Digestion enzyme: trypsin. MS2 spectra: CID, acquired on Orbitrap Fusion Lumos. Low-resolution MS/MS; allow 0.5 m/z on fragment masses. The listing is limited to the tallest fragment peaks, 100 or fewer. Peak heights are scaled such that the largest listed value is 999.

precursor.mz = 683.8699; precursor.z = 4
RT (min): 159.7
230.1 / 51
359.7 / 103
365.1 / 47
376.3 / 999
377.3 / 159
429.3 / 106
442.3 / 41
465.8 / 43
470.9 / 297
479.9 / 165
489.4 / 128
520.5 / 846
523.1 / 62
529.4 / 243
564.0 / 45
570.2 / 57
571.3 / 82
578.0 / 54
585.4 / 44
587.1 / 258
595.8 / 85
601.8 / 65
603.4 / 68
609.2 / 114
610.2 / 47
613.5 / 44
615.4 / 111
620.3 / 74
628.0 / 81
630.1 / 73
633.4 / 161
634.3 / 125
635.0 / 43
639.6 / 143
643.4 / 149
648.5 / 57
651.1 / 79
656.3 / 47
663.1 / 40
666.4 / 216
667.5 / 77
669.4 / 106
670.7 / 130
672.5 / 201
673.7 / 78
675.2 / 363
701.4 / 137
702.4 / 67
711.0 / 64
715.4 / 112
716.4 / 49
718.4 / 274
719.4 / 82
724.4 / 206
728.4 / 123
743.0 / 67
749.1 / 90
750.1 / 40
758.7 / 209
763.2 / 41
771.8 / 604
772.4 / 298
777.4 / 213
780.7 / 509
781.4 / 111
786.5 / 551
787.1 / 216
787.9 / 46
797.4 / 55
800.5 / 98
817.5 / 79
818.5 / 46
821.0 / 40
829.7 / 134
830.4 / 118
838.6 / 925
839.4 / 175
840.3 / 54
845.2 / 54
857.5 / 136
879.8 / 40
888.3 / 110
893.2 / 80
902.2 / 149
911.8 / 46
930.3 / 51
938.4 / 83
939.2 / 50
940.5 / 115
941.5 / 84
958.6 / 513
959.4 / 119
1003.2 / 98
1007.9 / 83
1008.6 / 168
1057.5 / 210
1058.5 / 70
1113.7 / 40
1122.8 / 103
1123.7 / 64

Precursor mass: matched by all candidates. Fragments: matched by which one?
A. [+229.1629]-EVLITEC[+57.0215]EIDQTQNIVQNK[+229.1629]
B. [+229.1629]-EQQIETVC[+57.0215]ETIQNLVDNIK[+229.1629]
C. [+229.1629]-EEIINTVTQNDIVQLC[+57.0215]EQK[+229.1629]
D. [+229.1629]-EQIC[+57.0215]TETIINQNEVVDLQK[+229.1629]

Answer: B

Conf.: 99%
Peak labels:
* 376.3 = y1
* 377.3 = y1 13C
* 489.4 = y2
* 585.4 = y3-H2O
* 603.4 = y3
* 615.4 = b3
* 643.4 = y9^2
* 701.4 = y4-NH3
* 702.4 = y4-NH3 13C
* 718.4 = y4
* 719.4 = y4 13C
* 724.4 = b10^2
* 728.4 = b4
* 758.7 = y11^2
* 771.8 = b11-H2O^2
* 780.7 = b11^2
* 800.5 = y5-NH3
* 817.5 = y5
* 818.5 = y5 13C
* 838.6 = y12^2
* 857.5 = b5
* 888.3 = y13^2
* 902.2 = b13^2
* 938.4 = y14^2
* 940.5 = b6-H2O
* 941.5 = b6-H2O 13C
* 958.6 = b6 or b14^2
* 1003.2 = y15^2
* 1057.5 = b7
* 1058.5 = b7 13C
* 1122.8 = b17^2